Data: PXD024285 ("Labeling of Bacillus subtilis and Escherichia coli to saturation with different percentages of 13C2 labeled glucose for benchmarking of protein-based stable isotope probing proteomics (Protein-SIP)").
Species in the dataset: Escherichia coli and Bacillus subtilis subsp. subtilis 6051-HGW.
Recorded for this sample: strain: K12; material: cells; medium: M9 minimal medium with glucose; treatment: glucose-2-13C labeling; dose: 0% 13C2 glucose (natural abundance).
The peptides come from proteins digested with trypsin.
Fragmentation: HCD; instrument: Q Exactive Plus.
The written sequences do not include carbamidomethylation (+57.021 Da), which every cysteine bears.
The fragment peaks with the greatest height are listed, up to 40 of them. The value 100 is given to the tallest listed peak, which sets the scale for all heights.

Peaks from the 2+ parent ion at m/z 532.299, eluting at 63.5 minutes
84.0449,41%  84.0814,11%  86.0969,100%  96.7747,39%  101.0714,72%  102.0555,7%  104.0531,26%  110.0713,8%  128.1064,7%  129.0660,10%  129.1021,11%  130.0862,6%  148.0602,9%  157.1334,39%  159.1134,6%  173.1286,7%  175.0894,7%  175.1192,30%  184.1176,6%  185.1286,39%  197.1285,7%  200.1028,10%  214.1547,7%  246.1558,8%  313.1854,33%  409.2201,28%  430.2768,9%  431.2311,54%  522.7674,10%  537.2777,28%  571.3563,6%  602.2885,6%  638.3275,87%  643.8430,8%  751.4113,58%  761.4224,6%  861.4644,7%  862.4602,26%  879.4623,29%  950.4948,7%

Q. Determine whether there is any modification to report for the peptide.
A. No, none to report.

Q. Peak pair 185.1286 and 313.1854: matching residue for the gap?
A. The residue matching the gap of 128.0568 is glutamine (Q), residue mass 128.0586.

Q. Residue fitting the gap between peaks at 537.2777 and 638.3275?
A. Gap: 101.0498 | Match: threonine (T) | Residue mass: 101.0477

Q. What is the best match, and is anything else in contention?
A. LAQITQYAR
ID confidence: 99%
Other candidates: none found

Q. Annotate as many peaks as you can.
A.
84.0449,immonium Q-NH3
86.0969,immonium L/I
101.0714,immonium Q
157.1334,a2
175.1192,y1
185.1286,b2
200.1028,int. AQ
246.1558,y2
313.1854,b3
409.2201,y3
431.2311,y7-H2O++
537.2777,y4
638.3275,y5
751.4113,y6
861.4644,y7-H2O
879.4623,y7